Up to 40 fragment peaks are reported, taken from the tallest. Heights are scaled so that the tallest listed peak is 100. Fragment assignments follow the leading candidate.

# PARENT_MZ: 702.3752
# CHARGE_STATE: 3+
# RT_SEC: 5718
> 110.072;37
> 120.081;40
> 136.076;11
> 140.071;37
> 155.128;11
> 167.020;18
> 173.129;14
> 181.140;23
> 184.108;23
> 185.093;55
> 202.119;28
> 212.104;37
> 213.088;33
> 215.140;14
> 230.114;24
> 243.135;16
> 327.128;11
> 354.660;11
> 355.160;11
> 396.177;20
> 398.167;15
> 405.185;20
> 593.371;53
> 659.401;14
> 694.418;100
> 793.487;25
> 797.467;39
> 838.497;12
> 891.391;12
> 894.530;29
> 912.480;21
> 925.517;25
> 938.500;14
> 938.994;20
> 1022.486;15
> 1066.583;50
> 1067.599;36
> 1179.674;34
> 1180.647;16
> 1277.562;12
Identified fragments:
immonium H: 110.072
immonium F: 120.081
y_1: 181.140
a_2: 202.119
b_2-H2O: 212.104
b_2-NH3: 213.088
internal LE-CO: 215.140
b_2: 230.114
internal LE: 243.135
b_6-H2O++: 354.660
b_7-H2O++: 405.185
y_5: 593.371
y_6: 694.418
y_7: 793.487
y_8: 894.530
y_17++: 938.500
y_17++ iso1: 938.994
b_9-NH3: 1022.486
y_10: 1066.583
y_11: 1179.674
Top hit: QTPDFHTVIGDTVTGLLER(+6.02) (90%)
Modifications: a heavy SILAC label on R19
Elemental formula: C86[13C]6H147N25O31
Calculated mass: 2104.0896 Da
Error: +6.7 ppm
From protein: Nucleolar protein 11 (NOL11, Q9H8H0)
Protein positions: 425-443
Protein's organism: Homo sapiens
Stretches of unproven order: Q1-T2, P3-V8, G10-D11, G15-E18

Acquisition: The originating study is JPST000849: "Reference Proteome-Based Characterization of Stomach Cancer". Sample organism: Homo sapiens. The sample: strain: SNU-16; material: cells; health: stomach cancer; fraction: fraction 6. The digesting enzyme was trypsin. Measured on Q Exactive (HCD).